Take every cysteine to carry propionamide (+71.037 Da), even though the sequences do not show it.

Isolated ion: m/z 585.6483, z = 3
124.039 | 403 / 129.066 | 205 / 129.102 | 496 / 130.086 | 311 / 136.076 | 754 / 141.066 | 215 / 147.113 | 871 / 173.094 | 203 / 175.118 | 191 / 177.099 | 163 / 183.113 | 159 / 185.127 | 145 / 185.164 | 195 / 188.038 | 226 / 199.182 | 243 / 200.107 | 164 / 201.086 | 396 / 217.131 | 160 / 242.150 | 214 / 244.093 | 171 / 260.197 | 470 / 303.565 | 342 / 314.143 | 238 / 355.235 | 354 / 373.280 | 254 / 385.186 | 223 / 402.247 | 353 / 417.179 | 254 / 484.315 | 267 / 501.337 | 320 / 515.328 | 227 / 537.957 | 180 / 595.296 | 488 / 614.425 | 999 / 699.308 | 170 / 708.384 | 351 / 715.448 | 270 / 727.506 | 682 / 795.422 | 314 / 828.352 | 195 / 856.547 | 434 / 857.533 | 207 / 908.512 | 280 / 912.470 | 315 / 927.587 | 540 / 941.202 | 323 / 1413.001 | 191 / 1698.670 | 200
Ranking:
1. GAGGAAAGDAEAEIIQLLK, very strong
Formula: C75H127N21O27
Precursor error: +1.2 ppm
Bonds covered: 12 of 18
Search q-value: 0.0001
Species: Bos taurus
Neutral mass: 1753.923 Da
Explained peaks: 129.066: b2; 129.102: y1-H2O; 130.086: y1-NH3; 147.113: y1; 173.094: AE-CO internal; 201.086: AE internal; 242.150: IQ internal; 244.093: AGD internal; 260.197: y2; 314.143: b5; 355.235: IIQ internal; 373.280: y3; 385.186: b6; 484.315: y4-NH3; 501.337: y4; 614.425: y5; 699.308: b10; 727.506: y6; 828.352: b11; 856.547: y7; 927.587: y8

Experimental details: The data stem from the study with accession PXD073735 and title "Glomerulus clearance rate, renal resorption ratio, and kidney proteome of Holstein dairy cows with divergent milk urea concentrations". The sample was sourced from Bos taurus. Sample conditions: strain: German Holstein; material: kidney cortex and medulla; medium: total mixed ration, 15% crude protein. The proteins had been digested by trypsin. Spectra from Q Exactive HF.